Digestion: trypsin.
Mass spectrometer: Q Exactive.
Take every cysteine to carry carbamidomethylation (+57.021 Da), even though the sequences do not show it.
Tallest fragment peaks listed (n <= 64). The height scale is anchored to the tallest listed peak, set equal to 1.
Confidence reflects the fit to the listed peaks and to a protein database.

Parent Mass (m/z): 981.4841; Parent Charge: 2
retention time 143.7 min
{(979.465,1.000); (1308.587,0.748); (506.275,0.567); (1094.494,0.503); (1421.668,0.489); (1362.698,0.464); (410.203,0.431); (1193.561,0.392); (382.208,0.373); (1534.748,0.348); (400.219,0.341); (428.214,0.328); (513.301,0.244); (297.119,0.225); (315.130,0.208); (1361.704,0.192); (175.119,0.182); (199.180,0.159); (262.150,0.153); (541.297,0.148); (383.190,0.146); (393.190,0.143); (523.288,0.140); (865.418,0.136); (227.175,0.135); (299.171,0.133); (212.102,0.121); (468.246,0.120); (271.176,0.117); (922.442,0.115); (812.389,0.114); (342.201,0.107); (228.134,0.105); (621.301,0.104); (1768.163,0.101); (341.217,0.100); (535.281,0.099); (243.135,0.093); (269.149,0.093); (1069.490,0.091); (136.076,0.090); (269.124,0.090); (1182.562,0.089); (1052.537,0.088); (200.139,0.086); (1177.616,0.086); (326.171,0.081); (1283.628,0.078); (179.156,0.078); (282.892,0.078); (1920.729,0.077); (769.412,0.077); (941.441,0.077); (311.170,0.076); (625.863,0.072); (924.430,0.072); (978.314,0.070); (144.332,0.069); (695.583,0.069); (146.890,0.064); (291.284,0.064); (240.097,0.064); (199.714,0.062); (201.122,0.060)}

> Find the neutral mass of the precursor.
It is 1960.954 Da, since (m/z − 1.00728) × 2 gives that value.

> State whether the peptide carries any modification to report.
None.

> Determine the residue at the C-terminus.
Residue: arginine (R).

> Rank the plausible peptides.
EAGGILLDVDGGPFDLMSR [very high]

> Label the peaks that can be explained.
175.119  y1
262.150  y2
393.190  y3
506.275  y4
621.301  y5
865.418  y7
922.442  y8
979.465  y9
1094.494  y10
1193.561  y11
1308.587  y12
1421.668  y13
1534.748  y14
315.130  b4
428.214  b5
541.297  b6
769.412  b8
240.097  b3-H2O
297.119  b4-H2O
410.203  b5-H2O
523.288  b6-H2O
400.219  a5
513.301  a6
199.180  internal IL-CO
212.102  internal GGP
227.175  internal IL
228.134  internal GGI
299.171  internal AGGI
341.217  internal GGIL
342.201  internal LLD

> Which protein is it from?
Inositol-1-monophosphatase (LOC115570187, A0A671WGG2), residues 233 to 251.